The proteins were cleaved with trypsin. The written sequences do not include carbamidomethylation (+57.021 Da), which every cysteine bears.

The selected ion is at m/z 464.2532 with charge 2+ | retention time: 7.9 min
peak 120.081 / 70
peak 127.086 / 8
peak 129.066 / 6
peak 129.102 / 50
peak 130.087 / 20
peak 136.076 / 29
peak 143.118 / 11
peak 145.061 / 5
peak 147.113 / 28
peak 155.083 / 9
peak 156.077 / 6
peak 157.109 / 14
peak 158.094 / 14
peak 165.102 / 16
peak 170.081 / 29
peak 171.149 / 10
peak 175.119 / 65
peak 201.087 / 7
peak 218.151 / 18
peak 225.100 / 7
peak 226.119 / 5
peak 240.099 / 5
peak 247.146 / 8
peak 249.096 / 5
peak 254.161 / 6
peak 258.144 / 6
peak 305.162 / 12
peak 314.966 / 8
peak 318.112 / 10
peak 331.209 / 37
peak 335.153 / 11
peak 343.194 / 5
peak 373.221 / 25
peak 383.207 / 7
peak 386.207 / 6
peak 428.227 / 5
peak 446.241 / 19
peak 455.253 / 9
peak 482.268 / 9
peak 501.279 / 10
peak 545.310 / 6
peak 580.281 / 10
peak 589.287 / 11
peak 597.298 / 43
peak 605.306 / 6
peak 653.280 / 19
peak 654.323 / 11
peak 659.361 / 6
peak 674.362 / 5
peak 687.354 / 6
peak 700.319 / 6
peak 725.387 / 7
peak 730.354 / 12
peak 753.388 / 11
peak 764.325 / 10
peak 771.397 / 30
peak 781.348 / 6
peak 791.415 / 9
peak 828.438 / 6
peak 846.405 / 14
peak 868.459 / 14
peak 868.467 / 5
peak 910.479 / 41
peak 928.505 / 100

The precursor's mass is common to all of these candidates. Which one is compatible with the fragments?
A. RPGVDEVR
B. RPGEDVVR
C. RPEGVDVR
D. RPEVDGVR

RPEVDGVR, choice D.

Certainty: 0.99
Ion assignments:
mz,ion
175.119,y1 +R
331.209,y3 +GV
446.241,y4 +D
545.310,y5 +V
771.397,y7 +PE
386.207,y7^2
254.161,b2 +RP
383.207,b3 +E
482.268,b4 +V
597.298,b5 +D
654.323,b6 +G
753.388,b7 +V
157.109,y1-18
158.094,y1-17
428.227,y4-18
580.281,b5-17
455.253,prec-18^2